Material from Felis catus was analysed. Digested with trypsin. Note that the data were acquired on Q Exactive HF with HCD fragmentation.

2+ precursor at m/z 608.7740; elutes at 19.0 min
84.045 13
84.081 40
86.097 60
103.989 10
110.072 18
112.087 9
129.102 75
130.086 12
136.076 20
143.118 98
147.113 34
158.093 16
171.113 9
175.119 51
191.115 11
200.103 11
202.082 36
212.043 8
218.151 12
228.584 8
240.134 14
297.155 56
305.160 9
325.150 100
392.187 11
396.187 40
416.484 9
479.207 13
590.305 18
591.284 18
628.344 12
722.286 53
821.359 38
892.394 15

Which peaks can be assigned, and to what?
* 325.150 = b3+
* 143.118 = internal-VA-CO
* 297.155 = a3+
* 722.286 = y6+
* 175.119 = y1+
* 396.187 = b4+
* 821.359 = y7+
* 591.284 = b6-H2O+
* 158.093 = y1-NH3+
* 892.394 = y8+
* 479.207 = y4+
* 84.045 = a1+
* 171.113 = internal-VA
* 112.087 = imm(R-NH3)

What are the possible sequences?
(-17.03)-QNVAVNESC(+57.02)GR
Certainty: 99%

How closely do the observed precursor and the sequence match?
Calculated m/z 608.7724 implies an error of +2.6 ppm.

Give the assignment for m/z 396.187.
Peak at m/z 396.187, assigned b4+: the first 4 residues (QNVA), charge 1+.